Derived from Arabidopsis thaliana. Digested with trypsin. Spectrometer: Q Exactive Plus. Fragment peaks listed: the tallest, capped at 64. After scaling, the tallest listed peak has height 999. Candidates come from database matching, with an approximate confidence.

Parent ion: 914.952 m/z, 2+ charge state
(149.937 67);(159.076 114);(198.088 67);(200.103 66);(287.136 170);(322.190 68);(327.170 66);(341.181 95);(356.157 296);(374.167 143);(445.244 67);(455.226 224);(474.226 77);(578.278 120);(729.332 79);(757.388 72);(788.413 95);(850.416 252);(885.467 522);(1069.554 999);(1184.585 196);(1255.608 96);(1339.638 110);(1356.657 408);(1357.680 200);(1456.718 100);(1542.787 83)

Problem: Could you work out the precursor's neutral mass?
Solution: Computed: 1827.889 Da. Method: (m/z − 1.00728) × 2.

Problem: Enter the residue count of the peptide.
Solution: A total of 18 residues.

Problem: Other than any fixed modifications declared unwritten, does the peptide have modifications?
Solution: No modifications to list.

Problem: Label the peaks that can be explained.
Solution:
159.076 → b2
200.103 → internal AQ
287.136 → b3
356.157 → b4-18
374.167 → b4
455.226 → b5-18
578.278 → y5
788.413 → y7
885.467 → y8
1069.554 → y10
1184.585 → y11
1255.608 → y12
1339.638 → y13-17
1356.657 → y13
1542.787 → y15

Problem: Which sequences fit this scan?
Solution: SAQSVTADPSPPITDTNK [0.99]

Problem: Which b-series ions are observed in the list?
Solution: b2, b3 and b4.

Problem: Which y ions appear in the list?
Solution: y5, y7, y8, y10, y11, y12, y13 and y15.

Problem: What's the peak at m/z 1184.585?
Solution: m/z 1184.585 is y11: the last 11 residues (DPSPPITDTNK), charge 1+.